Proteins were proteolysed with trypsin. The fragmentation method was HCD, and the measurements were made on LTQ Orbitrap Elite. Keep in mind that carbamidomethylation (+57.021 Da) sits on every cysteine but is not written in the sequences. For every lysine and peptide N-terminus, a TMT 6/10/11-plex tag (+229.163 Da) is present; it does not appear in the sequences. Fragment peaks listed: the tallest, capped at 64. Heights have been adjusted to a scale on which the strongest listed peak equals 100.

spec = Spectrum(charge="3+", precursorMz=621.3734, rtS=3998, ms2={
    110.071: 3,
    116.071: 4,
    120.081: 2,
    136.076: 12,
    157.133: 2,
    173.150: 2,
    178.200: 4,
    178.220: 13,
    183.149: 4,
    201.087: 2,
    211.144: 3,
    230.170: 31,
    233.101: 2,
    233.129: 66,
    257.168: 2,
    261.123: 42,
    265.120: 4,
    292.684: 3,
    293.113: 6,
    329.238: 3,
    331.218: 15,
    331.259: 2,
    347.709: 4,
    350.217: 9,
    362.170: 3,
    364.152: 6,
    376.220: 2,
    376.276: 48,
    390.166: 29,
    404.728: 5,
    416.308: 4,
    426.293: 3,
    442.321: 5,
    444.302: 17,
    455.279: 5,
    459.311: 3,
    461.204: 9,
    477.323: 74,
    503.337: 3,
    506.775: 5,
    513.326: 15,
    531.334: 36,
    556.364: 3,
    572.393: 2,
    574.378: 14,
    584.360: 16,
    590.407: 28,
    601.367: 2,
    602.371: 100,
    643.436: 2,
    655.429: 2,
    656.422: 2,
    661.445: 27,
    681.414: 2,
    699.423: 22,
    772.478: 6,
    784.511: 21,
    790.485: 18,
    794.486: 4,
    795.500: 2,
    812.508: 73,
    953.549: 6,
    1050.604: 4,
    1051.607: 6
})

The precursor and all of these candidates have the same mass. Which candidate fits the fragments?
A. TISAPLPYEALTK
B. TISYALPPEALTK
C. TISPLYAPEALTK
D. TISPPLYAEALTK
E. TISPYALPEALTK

The answer is TISAPLPYEALTK, option A.

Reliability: 99%
Matched peaks:
- 376.28: y1+
- 477.32: y2+
- 590.41: y3+
- 661.45: y4+
- 790.49: y5+
- 953.55: y6+
- 1050.60: y7+
- 331.22: b1+
- 444.30: b2+
- 531.33: b3+
- 602.37: b4+
- 699.42: b5+
- 812.51: b6+
- 459.31: y2-H2O+
- 572.39: y3-H2O+
- 643.44: y4-H2O+
- 772.48: y5-H2O+
- 426.29: b2-H2O+
- 513.33: b3-H2O+
- 584.36: b4-H2O+
- 681.41: b5-H2O+
- 416.31: a2+
- 503.34: a3+
- 574.38: a4+
- 784.51: a6+
- 183.15: internal PL-CO
- 201.09: internal EA
- 211.14: internal PL
- 233.13: internal PY-CO
- 261.12: internal PY
- 265.12: internal YE-CO
- 293.11: internal YE
- 364.15: internal YEA
- 390.17: internal PYE
- 461.20: internal PYEA
- 136.08: imm Y
- 230.17: tag ion